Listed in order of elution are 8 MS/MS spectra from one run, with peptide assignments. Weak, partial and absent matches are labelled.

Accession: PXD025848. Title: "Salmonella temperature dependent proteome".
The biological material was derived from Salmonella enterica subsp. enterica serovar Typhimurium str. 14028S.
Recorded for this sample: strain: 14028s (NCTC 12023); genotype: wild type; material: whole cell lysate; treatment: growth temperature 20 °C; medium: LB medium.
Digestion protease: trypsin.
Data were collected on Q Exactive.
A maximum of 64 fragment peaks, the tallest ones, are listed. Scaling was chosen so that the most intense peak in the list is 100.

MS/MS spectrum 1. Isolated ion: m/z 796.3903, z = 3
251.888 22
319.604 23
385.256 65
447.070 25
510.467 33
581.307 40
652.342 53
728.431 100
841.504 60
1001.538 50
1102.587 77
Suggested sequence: TASHAIATSDDSQTC[Carbamidomethyl]LTELPLR
Estimated probability: 90%
Elemental formula: C98H163N29O38S; Calculated monoisotopic mass: 2386.1435 Da; Order not shown by the fragments: T1-I6, T8-Q13, T17-L19, P20-R22
Assigned peaks:
  385.256 y3
  581.307 b6
  652.342 b7
  728.431 y6
  841.504 y7
  1001.538 y8
  1102.587 y9

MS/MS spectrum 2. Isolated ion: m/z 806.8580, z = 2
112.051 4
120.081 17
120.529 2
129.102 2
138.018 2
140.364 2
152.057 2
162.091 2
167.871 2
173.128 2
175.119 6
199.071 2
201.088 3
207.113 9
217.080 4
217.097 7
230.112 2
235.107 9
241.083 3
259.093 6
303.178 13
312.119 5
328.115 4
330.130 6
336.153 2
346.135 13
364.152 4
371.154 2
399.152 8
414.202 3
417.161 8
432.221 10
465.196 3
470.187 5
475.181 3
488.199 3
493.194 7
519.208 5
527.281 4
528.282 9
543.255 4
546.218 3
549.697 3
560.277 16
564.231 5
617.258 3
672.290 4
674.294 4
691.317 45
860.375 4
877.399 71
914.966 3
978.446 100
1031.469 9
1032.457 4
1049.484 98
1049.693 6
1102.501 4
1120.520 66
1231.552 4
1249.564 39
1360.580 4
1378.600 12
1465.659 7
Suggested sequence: FSEEAATWMQEQR
Estimated probability: 99%
Elemental formula: C69H101N19O24S; Calculated monoisotopic mass: 1611.6988 Da; Order not shown by the fragments: F1-S2
Assigned peaks:
  120.081 imm(F)
  175.119 y1
  199.071 internal-SE-H2O
  201.088 internal-EA
  207.113 a2
  217.080 internal-SE
  217.097 b2-H2O
  235.107 b2
  241.083 internal-EE-H2O
  259.093 internal-EE
  303.178 y2
  312.119 internal-EEA-H2O
  330.130 internal-EEA
  336.153 a3
  346.135 b3-H2O
  364.152 b3
  417.161 internal-SEEA
  432.221 y3
  465.196 a4
  475.181 b4-H2O
  493.194 b4
  543.255 y4-NH3
  546.218 b5-H2O
  560.277 y4
  564.231 b5
  617.258 b6-H2O
  674.294 y5-NH3
  691.317 y5
  860.375 y6-NH3
  877.399 y6
  978.446 y7
  1031.469 y8-H2O
  1032.457 y8-NH3
  1049.484 y8
  1102.501 y9-H2O
  1120.520 y9
  1231.552 y10-H2O
  1249.564 y10
  1378.600 y11

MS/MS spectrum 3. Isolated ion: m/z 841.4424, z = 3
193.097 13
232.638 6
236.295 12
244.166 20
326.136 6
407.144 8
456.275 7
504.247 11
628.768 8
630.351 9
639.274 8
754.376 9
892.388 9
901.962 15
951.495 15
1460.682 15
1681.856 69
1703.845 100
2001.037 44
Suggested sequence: GYTSLVVVPVGHHSVEDFNAGLPK
Estimated probability: 90%
Elemental formula: C115H176N30O34; Calculated monoisotopic mass: 2521.2965 Da; Order not shown by the fragments: G1-L5, P9-L22, P23-K24
Assigned peaks:
  193.097 a2
  244.166 y2
  504.247 b5-H2O
  901.962 y17 2+
  951.495 y18 2+
  1703.845 y16
  2001.037 y19

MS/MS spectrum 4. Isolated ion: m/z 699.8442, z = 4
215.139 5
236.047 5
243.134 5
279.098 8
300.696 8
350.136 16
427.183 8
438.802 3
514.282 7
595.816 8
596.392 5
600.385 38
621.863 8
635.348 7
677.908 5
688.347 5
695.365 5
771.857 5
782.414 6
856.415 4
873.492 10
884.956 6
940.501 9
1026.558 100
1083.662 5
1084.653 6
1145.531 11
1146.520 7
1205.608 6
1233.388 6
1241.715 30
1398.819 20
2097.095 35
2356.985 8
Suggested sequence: WTDSREIGEALYDAYPDVDPKTVR
Estimated probability: 60%
Lower-ranked matches: other, probability 40%
Assigned peaks:
  300.696 y5 2+
  350.136 internal-YDA
  427.183 internal-PDVD
  600.385 y5
  688.347 y12 2+
  1026.558 y9
  1145.531 b10

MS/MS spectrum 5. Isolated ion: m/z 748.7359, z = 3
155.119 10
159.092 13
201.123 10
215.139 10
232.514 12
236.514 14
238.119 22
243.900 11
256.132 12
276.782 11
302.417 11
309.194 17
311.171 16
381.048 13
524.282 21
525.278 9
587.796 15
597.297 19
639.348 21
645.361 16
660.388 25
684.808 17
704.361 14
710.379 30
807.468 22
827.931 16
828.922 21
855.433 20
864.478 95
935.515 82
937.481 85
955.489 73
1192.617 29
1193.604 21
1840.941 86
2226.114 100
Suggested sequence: SLTSHLASGTPGTVAGFSLALEK
Estimated probability: 90%
Elemental formula: C99H162N26O33; Calculated monoisotopic mass: 2243.1798 Da; Order not shown by the fragments: S1-L2, T3-L6, S8-T10, P11-V14, S18-K23
Assigned peaks:
  201.123 b2
  215.139 internal-LT
  311.171 b6-H2O 2+
  639.348 b6
  645.361 y13 2+
  660.388 y6
  710.379 b7
  807.468 y7
  864.478 y8
  935.515 y9
  937.481 b10-H2O
  955.489 b10
  1192.617 b13-H2O

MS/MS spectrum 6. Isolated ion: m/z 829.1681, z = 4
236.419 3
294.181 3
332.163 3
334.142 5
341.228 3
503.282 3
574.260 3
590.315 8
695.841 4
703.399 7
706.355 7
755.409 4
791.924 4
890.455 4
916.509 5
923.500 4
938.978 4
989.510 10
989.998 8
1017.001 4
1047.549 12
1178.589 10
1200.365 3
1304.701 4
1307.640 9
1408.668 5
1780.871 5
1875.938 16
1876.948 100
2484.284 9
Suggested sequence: VKNQGDLPAYSYTPPYTDGAKLVEPEWFK
Estimated probability: 90%
Elemental formula: C155H225N35O46; Calculated monoisotopic mass: 3312.6343 Da; Order not shown by the fragments: V1-L7, P8-A9, Y10-Y12, P15-K21, L22-E24, P25-W27, F28-K29
Assigned peaks:
  294.181 y2
  332.163 internal-PAY
  706.355 y5
  755.409 b7
  890.455 y15 2+
  923.500 b9
  938.978 y16 2+
  989.510 y17 2+
  1047.549 y8
  1876.948 y16
Likely co-fragmented peptide: YSTEMMNVISAGLDK, 2+, precursor 829.89. Ions: y5 503.282, y6 590.315, y7 703.399, y9 916.509, y11 1178.589, y12 1307.640

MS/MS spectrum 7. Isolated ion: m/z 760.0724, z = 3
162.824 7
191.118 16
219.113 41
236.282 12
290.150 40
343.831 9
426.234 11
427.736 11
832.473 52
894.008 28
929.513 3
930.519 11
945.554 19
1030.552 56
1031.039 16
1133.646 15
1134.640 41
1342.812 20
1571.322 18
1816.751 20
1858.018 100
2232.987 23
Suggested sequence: FAAMAGAIDEEKVVLESLGSIK
Estimated probability: 60%
Lower-ranked matches: other, probability 40%
Assigned peaks:
  191.118 a2
  219.113 b2
  290.150 b3
  929.513 y18 2+
  945.554 y9
  1030.552 y20 2+
  1858.018 y18

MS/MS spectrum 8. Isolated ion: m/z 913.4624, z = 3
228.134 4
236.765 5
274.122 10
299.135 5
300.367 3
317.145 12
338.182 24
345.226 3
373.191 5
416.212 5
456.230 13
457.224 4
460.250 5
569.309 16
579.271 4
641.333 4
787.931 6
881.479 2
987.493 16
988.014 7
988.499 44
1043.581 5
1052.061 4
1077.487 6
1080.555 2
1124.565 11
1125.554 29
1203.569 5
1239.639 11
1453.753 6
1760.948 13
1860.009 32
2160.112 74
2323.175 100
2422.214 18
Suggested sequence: STQVYGQDVWLPAETLDLIRDYR
Estimated probability: 90%
Elemental formula: C123H188N32O39; Calculated monoisotopic mass: 2737.3711 Da; Order not shown by the fragments: S1-Q3, L11-D21, Y22-R23
Assigned peaks:
  228.134 internal-QV
  299.135 b3-H2O
  317.145 b3
  338.182 y2
  416.212 b4
  579.271 b5
  787.931 y13 2+
  988.014 y16 2+
  1052.061 y17 2+
  1080.555 y18 2+
  1760.948 y14
  1860.009 y15
  2160.112 y18
  2323.175 y19
  2422.214 y20